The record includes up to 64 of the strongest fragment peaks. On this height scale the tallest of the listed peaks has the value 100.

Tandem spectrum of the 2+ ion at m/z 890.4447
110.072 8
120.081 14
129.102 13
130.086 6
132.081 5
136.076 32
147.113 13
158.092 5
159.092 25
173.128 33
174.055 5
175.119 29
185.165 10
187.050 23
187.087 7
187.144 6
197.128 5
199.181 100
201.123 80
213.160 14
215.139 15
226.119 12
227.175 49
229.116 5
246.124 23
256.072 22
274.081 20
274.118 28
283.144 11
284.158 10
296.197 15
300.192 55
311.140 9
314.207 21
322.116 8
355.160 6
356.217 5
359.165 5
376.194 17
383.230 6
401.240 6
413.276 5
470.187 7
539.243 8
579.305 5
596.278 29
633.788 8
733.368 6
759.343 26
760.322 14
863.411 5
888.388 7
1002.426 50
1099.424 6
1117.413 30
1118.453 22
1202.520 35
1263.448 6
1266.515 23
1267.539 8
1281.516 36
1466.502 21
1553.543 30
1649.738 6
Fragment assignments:
201.123	b2
300.192	b3
173.128	a2
159.092	imm(W)
129.102	y1-H2O
147.113	y1
633.788	y10^2
130.086	y1-NH3
413.276	b4
Sequences that fit:
#1 SLVLTPQEDM(ox)ATW(diox)LK (doubtful, 35%)

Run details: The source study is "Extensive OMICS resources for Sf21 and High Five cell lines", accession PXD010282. Species in the dataset: Spodoptera frugiperda and Trichoplusia ni. Sample details: strain: Sf21; material: cells; extract: tryptic peptides, high pH reversed-phase prefractionated; method: MaxQuant Andromeda peak list, HCD FTMS. Digested with trypsin. Peaks come from MaxQuant's processed lists, in which most multiply charged fragments are given as 1+.